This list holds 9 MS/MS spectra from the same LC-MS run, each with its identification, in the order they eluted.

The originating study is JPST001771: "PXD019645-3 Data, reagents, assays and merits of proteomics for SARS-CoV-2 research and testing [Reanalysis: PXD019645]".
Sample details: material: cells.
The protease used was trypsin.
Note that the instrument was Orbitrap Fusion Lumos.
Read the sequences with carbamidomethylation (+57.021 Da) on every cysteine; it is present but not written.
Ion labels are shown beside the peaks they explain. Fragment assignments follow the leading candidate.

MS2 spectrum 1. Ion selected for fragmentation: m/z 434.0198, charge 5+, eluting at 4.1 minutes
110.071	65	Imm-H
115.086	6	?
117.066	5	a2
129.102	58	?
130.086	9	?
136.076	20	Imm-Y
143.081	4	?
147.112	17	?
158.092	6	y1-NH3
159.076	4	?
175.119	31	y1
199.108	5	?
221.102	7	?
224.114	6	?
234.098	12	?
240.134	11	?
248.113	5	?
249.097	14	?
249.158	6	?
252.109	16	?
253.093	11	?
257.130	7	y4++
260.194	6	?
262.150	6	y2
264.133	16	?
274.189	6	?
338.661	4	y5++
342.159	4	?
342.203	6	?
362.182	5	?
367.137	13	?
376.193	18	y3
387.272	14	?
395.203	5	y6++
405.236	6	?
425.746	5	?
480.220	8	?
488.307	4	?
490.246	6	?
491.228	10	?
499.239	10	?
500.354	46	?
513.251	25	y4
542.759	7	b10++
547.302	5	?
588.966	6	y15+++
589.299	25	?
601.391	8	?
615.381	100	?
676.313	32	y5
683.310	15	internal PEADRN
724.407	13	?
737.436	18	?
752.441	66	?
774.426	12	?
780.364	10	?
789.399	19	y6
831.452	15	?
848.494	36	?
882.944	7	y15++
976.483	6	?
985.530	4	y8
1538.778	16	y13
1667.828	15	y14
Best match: SGEKPEADRNPPVLYHNSR - 99%
Share of listed intensity explained: 32%
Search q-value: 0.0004

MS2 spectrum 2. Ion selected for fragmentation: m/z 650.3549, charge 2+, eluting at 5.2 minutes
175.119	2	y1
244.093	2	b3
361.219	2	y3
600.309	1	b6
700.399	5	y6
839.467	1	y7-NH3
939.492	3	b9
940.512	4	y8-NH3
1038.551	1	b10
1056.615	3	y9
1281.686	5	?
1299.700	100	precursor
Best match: GGEVTRPLEVSR - 90%
Share of listed intensity explained: 96%
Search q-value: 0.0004

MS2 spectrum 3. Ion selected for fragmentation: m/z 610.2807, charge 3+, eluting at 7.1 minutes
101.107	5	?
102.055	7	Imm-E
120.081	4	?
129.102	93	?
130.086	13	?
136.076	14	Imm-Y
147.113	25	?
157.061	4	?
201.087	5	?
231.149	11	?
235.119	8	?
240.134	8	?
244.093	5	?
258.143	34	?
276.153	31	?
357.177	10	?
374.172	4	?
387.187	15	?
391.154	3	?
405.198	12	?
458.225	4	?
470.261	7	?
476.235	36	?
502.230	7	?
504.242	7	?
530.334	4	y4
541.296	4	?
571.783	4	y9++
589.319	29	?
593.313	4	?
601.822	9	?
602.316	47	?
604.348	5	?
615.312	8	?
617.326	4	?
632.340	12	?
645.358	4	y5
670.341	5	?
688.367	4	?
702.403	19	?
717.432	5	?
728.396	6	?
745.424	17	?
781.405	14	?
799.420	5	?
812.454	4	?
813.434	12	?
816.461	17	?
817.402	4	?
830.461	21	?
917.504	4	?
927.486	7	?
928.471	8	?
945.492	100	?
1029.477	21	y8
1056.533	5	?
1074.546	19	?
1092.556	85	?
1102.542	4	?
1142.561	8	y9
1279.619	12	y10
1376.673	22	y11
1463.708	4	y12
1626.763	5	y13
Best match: SDYSPHISCHDELLR - 90%
Share of listed intensity explained: 11%
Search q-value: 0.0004

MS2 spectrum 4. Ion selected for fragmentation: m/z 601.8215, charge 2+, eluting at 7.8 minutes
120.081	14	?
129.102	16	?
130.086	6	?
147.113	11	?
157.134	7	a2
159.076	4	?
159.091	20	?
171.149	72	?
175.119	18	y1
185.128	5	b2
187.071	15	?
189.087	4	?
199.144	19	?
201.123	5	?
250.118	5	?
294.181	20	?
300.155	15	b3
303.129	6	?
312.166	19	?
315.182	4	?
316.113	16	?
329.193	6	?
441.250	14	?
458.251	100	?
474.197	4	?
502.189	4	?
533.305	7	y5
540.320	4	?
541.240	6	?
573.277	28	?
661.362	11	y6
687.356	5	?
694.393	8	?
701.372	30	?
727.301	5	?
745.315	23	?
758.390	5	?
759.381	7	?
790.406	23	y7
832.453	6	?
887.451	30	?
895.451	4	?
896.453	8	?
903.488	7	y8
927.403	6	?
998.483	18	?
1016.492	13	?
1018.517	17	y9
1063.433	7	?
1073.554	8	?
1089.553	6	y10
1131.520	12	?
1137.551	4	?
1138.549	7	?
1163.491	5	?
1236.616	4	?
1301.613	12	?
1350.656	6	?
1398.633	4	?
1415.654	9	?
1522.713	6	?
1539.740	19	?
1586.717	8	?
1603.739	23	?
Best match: LADIEQSTGIR - 90%
Share of listed intensity explained: 14%
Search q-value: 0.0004
Another precursor seems to contribute: VVSTNYNQHAM[Oxidation]VFFK (3+, m/z 600.96): y1 147.113, b2 199.144, y2 294.181, y3 441.250, y4 540.320, y5 687.356, y6 758.390, y7 895.451, y9 1137.551

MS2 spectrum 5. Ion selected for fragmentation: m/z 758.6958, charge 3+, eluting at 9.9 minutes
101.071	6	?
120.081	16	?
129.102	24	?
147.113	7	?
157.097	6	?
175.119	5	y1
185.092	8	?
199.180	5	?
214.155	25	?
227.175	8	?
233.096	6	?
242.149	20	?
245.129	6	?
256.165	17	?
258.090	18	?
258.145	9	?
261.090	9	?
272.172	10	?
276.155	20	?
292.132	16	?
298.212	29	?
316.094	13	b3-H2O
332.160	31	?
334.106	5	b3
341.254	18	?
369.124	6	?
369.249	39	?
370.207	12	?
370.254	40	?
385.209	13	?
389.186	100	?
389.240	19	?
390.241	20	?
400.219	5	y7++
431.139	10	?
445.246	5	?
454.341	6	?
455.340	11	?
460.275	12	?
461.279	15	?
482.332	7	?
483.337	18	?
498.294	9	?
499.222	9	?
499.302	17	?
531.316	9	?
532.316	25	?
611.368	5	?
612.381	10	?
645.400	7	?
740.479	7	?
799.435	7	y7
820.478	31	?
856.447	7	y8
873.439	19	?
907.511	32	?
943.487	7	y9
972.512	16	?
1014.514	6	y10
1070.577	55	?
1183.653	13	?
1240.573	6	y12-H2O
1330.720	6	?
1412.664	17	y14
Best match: EGM[Oxidation]LMGVKPGEDASGPAEDLVR - 90%
Share of listed intensity explained: 8%
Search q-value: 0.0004

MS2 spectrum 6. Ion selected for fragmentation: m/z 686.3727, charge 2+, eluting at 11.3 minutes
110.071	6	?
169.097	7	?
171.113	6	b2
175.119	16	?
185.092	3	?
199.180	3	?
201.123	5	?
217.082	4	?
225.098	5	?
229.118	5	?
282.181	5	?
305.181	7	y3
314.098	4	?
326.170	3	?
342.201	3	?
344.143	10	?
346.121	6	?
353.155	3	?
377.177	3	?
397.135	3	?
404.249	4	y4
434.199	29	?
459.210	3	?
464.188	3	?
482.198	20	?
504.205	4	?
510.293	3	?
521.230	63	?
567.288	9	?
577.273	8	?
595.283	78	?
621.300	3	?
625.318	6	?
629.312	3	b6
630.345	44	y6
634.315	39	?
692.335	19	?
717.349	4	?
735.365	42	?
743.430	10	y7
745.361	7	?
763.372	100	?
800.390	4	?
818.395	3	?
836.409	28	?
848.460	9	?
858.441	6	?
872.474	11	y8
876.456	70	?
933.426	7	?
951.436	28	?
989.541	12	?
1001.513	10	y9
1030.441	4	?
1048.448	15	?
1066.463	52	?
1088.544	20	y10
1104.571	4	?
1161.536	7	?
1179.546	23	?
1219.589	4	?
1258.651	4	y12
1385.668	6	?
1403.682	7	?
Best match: LGLSEEIPEVTGK - 90%
Share of listed intensity explained: 13%
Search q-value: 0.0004

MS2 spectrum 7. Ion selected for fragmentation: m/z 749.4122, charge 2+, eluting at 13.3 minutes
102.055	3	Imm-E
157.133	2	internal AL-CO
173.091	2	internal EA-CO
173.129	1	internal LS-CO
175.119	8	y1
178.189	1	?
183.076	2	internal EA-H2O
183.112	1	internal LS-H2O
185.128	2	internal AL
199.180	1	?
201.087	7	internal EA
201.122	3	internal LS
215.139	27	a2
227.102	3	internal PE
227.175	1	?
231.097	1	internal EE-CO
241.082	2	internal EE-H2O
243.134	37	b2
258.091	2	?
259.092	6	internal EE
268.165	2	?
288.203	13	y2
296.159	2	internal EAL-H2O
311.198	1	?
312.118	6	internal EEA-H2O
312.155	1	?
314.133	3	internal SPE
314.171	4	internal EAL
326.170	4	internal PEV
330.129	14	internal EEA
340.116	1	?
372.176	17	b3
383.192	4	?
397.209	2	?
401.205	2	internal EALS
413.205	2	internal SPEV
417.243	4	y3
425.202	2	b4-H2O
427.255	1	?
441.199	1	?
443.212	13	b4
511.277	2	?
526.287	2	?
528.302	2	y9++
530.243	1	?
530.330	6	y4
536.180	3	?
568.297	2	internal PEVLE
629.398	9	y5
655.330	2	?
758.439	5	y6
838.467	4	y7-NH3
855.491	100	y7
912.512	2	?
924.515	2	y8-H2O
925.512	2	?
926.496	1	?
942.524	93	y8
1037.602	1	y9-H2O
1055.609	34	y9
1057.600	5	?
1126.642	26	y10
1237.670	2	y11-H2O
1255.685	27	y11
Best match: LEEALSPEVLELR - 99%
Share of listed intensity explained: 93%
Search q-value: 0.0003

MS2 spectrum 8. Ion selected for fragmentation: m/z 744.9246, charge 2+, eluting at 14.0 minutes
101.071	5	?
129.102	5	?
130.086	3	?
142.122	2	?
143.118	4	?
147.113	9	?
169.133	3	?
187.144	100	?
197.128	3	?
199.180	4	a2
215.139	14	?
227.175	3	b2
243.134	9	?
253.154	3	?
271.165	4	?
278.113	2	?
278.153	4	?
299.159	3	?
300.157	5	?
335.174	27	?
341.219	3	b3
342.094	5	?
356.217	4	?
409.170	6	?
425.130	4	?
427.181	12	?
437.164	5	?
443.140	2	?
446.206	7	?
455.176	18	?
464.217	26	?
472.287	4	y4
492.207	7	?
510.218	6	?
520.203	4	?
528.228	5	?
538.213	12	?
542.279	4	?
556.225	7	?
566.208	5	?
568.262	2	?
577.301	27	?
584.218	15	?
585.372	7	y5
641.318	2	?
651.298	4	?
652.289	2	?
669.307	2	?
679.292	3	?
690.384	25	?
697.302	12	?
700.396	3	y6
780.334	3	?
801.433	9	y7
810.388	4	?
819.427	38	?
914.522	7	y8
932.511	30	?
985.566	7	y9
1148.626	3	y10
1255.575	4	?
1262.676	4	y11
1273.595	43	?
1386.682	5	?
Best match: ILNYALTDIPSLR - 90%
Share of listed intensity explained: 9%
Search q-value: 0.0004

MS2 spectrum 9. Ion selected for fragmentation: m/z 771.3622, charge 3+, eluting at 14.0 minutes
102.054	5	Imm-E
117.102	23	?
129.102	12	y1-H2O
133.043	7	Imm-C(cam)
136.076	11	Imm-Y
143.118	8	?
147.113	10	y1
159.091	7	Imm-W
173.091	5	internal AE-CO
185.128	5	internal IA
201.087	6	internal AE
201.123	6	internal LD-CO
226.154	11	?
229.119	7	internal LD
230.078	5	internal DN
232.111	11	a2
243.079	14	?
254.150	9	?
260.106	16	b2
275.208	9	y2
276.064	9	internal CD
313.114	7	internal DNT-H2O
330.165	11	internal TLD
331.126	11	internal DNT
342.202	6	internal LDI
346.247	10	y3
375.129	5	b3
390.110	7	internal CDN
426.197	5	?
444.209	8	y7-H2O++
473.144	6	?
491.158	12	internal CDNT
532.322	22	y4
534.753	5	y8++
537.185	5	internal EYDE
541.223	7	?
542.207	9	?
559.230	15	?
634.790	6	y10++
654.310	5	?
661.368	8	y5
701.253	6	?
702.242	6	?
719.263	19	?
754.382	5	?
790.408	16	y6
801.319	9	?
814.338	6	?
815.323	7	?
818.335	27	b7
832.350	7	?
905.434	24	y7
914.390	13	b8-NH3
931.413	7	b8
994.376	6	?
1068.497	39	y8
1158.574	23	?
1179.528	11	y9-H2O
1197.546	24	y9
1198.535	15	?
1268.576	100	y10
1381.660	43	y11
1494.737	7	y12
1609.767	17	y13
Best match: VCDNTLDIIAEYDEEWAKK - 99%
Share of listed intensity explained: 73%
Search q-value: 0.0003